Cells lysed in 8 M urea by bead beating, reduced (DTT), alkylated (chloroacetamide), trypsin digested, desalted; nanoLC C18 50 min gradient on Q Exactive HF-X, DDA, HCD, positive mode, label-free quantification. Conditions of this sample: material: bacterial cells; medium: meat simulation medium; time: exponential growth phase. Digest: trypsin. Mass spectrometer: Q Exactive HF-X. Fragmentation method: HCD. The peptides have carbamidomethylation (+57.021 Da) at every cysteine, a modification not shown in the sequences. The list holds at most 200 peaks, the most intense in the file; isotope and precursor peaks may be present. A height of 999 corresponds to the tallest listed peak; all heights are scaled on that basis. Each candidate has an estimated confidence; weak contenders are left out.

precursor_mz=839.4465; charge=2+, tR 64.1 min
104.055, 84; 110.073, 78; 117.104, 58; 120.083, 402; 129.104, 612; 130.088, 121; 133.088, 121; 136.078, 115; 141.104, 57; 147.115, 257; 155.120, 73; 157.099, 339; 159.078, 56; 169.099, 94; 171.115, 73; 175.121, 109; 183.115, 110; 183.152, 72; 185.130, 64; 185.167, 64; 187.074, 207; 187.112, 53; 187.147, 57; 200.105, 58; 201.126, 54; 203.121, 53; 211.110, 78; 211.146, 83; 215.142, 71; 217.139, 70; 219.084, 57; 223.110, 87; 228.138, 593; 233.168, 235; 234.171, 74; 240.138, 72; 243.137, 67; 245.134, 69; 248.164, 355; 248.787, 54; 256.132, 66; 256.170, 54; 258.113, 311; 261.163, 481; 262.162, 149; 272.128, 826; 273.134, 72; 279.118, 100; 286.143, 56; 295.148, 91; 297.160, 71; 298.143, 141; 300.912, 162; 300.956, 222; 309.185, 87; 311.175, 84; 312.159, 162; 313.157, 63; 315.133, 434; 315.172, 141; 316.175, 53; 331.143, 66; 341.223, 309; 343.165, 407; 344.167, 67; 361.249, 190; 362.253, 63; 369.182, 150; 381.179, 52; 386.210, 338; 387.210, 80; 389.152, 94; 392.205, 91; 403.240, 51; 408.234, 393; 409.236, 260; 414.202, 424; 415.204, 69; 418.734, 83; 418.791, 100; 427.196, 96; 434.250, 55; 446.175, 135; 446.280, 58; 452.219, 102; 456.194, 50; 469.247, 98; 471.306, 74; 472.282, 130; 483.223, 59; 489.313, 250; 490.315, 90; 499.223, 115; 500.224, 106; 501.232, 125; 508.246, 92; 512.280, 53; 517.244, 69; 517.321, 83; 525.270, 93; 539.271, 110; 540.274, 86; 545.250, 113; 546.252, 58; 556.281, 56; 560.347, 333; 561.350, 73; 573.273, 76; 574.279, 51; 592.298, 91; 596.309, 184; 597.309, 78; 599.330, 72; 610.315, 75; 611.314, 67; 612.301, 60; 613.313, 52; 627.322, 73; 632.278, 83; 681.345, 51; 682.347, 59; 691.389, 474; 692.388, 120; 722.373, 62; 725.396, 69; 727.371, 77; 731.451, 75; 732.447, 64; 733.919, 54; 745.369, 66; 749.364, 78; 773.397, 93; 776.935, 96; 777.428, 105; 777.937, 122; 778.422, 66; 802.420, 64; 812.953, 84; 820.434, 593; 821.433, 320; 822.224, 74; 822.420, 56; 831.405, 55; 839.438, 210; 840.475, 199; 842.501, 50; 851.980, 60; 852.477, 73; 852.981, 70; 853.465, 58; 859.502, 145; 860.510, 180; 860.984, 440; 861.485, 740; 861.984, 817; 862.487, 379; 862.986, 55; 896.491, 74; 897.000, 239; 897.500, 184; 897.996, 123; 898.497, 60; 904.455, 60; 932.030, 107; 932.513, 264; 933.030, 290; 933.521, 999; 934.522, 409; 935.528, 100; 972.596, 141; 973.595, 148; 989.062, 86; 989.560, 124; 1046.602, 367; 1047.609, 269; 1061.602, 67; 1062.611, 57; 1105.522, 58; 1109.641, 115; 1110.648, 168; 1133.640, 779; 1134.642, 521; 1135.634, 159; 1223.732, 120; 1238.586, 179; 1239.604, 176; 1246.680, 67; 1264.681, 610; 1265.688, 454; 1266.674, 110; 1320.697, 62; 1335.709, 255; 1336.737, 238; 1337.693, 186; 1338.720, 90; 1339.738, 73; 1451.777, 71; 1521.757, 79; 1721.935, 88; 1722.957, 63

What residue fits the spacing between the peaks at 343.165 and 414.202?
Between the peaks lies a gap of 71.037, matching alanine (A), for which the residue mass is 71.037.

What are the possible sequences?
{"GVDAAMSLLEMAQLTK": "99%"}

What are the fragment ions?
933.521 y8, 272.128 b3, 1133.640 y10, 129.104 a2, 1264.681 y11, 820.434 y7, 1134.642 y10 isotope, 691.389 y6, 1265.688 y11 isotope, 414.202 b5, 934.522 y8 isotope, 343.165 b4, 1046.602 y9, 248.164 y2, 157.099 b2, 386.210 a5, 560.347 y5, 821.433 y7 isotope, 258.113 int. DAA, 1047.609 y9 isotope, 147.115 y1, 1335.709 y12, 489.313 y4, 839.438 precursor++, 361.249 y3, 315.172 a4, 472.282 y4-NH3, 130.088 y1-NH3, 692.388 y6 isotope, 545.250 b6, 935.528 y8 2nd isotope, 389.152 int. DAAM, 490.315 y4 isotope, 104.055 imm(M), 632.278 b7, 387.210 a5 isotope, 561.350 y5 isotope, 273.134 b3 isotope, 415.204 b5 isotope, 344.167 b4 isotope, 1246.680 y11-H2O, 745.369 b8, 802.420 y7-H2O, 362.253 y3 isotope, 546.252 b6 isotope, 286.143 int. VDA, 316.175 a4 isotope

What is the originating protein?
6,7-dimethyl-8-ribityllumazine synthase (ribH, A0A1D2LNM6, Brochothrix thermosphacta), residues 136 to 151.

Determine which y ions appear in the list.
y1, y2, y3, y4, y5, y6, y7, y8, y9, y10, y11 and y12.

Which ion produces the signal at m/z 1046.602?
The ion at m/z 1046.602 is y9, corresponding to the last 9 residues (LLEMAQLTK), charge 1+.